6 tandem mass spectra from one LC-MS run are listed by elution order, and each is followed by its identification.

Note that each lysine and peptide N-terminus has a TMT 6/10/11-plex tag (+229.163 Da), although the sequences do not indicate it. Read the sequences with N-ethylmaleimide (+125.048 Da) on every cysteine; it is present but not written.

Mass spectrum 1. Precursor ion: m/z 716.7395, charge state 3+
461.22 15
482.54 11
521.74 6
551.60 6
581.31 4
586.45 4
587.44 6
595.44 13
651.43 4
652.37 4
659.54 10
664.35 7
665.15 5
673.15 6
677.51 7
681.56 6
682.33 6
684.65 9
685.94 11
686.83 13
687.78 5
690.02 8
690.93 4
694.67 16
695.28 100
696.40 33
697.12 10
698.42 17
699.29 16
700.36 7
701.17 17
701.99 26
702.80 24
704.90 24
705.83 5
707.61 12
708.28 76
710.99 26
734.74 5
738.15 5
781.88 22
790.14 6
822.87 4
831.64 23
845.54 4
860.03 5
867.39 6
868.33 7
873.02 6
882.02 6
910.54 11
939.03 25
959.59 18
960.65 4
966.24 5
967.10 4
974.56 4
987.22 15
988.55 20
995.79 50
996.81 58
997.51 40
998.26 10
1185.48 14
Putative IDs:
1. KGYRPENSTAVTGGPR 99%
Molecular formula: C87[13C]8H156N26[15N]2O28
Source protein: Activating signal cointegrator 1 complex subunit 2 (Ascc2, Q91WR3)
Species: Mus musculus
Ion assignments: 586.45: y6, 845.54: y9, 959.59: y10, 1185.48: y12, 587.44: b1, 482.54: b4++, 595.44: b6++, 831.64: b11++, 882.02: b12++, 910.54: b13++, 939.03: b14++, 781.88: b10++ or y15++, 710.99: parent-H2O+++, 960.65: y10 M+1

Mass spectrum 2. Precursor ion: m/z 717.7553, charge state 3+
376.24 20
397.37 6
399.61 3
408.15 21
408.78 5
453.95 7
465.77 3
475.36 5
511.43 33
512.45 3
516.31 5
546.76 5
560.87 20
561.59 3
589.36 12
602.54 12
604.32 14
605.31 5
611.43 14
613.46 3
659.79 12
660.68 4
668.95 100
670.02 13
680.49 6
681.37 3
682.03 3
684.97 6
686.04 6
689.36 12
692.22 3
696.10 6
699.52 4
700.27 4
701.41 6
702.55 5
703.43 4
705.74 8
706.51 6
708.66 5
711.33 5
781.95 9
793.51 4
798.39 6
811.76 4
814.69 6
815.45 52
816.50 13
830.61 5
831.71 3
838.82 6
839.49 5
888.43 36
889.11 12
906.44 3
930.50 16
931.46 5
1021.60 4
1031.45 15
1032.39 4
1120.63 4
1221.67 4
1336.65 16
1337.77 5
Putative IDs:
1. LHTVLLDVTDPENVK 99%
Molecular formula: C91[13C]8H165N21[15N]2O29
Source protein: Dehydrogenase/reductase SDR family member 9 (Dhrs9, Q58NB6)
Species: Mus musculus
Ion assignments: 376.24: y1, 475.36: y2, 589.36: y3, 815.45: y5, 408.15: y5++, 930.50: y6, 465.77: y6++, 1031.45: y7, 516.31: y7++, 680.49: b4, 793.51: b5, 397.37: b5++, 1021.60: b7, 511.43: b7++, 1120.63: b8, 560.87: b8++, 1221.67: b9, 611.43: b9++, 1336.65: b10, 668.95: b10++, 781.95: b12++, 888.43: b14++, 701.41: y4-NH3, 798.39: y5-NH3, 602.54: b9-H2O++, 659.79: b10-H2O++, 681.37: b4 M+1, 816.50: y5 M+1, 931.46: y6 M+1, 1032.39: y7 M+1, 1337.77: b10 M+1

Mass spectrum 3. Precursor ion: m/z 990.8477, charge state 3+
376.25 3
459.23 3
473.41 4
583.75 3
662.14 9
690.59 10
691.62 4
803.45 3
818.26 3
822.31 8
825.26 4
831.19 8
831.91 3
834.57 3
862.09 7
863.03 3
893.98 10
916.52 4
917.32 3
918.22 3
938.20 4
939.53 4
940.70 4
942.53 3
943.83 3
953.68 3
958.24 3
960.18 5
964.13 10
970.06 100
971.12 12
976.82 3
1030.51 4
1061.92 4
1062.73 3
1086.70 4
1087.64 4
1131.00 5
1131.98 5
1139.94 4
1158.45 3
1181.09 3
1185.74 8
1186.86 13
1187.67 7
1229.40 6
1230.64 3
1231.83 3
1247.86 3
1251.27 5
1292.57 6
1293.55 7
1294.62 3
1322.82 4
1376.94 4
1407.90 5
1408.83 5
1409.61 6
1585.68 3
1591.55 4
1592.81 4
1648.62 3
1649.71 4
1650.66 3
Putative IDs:
1. AGSNMLLIGVHGPTTPCEEVSM[Oxidation]K 99%
Molecular formula: C122[13C]8H214N30[15N]2O40S3
Source protein: Filamin-B (Flnb, Q80X90)
Species: Mus musculus
Ion assignments: 376.25: y1, 1292.57: y8, 803.45: b6, 916.52: b7, 1086.70: b9, 1185.74: b10, 1322.82: b11, 662.14: b11++, 690.59: b12++, 1181.09: b20++

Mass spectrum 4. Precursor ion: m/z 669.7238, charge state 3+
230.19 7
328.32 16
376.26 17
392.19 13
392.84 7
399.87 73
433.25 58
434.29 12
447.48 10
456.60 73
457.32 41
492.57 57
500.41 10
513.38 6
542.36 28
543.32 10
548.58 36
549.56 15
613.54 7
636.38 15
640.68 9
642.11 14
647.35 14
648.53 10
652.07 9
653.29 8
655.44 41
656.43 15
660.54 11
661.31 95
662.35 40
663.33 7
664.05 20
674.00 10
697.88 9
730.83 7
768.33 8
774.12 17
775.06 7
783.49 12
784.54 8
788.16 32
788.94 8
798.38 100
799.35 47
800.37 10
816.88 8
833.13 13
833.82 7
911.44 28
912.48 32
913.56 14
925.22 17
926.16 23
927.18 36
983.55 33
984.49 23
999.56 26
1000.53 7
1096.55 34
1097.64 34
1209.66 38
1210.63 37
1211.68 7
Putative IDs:
1. IAQLQEALLHCGK 99%
Molecular formula: C84[13C]8H153N21[15N]2O24S
Source protein: Microtubule-actin cross-linking factor 1, isoforms 6/7 (Macf1, Q69ZZ9)
Species: Mus musculus
Ion assignments: 376.26: y1, 433.25: y2, 661.31: y3, 798.38: y4, 399.87: y4++, 911.44: y5, 833.13: y12++, 542.36: b3, 655.44: b4, 328.32: b4++, 783.49: b5, 392.19: b5++, 912.48: b6, 456.60: b6++, 983.55: b7, 492.57: b7++, 1096.55: b8, 1209.66: b9, 674.00: b10++, 788.16: b11++, 816.88: b12++, 548.58: y7++ or b8++, 664.05: parent-H2O+++, 434.29: y2 M+1, 543.32: b3 M+1, 656.43: b4 M+1, 662.35: y3 M+1, 784.54: b5 M+1, 799.35: y4 M+1, 913.56: b6 M+1, 984.49: b7 M+1, 1210.63: b9 M+1

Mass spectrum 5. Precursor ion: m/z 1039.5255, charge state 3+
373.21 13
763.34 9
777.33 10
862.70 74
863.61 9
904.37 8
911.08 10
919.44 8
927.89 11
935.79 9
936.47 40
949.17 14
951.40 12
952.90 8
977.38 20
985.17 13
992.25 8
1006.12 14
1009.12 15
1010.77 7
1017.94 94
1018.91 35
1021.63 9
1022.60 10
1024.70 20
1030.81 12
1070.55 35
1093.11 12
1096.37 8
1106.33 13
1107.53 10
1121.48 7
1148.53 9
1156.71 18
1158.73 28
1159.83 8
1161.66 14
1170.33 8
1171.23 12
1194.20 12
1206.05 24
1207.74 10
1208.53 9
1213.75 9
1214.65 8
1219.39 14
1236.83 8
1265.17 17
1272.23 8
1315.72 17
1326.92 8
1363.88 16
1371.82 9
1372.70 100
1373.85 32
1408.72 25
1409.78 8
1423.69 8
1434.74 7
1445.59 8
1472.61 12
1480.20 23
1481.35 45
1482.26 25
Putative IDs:
1. AWTGGTESEMFNKLESIAMSDTPR 99%
Molecular formula: C129[13C]8H216N32[15N]2O44S2
Source protein: DNA polymerase subunit gamma-1 (Polg, P54099)
Species: Mus musculus
Ion assignments: 373.21: y3, 777.33: y7, 977.38: y9, 1106.33: y10, 1219.39: y11, 919.44: y14++, 985.17: y15++, 1093.11: y17++, 1236.83: y20++, 1265.17: y21++, 1315.72: y22++, 1408.72: y23++, 1006.12: b14++, 1070.55: b15++, 1170.33: b17++, 1206.05: b18++, 1372.70: b21++, 1423.69: b22++, 1161.66: b17-H2O++, 904.37: a7, 1148.53: b9 or y18-H2O++

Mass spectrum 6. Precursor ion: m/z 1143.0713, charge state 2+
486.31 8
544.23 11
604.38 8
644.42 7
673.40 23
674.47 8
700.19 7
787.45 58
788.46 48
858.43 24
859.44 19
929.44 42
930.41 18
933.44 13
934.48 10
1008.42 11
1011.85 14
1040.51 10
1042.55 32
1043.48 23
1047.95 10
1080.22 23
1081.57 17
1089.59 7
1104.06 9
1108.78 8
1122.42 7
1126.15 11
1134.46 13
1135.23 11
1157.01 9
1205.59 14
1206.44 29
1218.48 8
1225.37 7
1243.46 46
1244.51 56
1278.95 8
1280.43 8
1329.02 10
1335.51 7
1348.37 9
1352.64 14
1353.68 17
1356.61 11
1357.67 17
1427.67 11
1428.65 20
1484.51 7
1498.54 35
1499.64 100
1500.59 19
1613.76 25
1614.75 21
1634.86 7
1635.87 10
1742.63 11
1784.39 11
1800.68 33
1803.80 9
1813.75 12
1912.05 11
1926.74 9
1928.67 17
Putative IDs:
1. QQWDAAIYFMEEALQGR 99%
Molecular formula: C100[13C]4H154N25[15N]O30S
Ion assignments: 544.23: y5, 673.40: y6, 933.44: y8, 1243.46: y10, 1356.61: y11, 1427.67: y12, 1498.54: y13, 1613.76: y14, 486.31: b2, 787.45: b4, 858.43: b5, 929.44: b6, 1042.55: b7, 1205.59: b8, 1352.64: b9, 1335.51: b9-NH3, 644.42: a3, 674.47: y6 M+1, 930.41: b6 M+1, 934.48: y8 M+1, 1043.48: b7 M+1, 1614.75: y14 M+1

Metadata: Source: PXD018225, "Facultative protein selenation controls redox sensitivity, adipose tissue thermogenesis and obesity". The sample is from Mus musculus. The proteins were cleaved with trypsin. The instrument was LTQ Orbitrap Velos, and the fragmentation method was CID. Expect fragment mass errors of up to 0.5 m/z.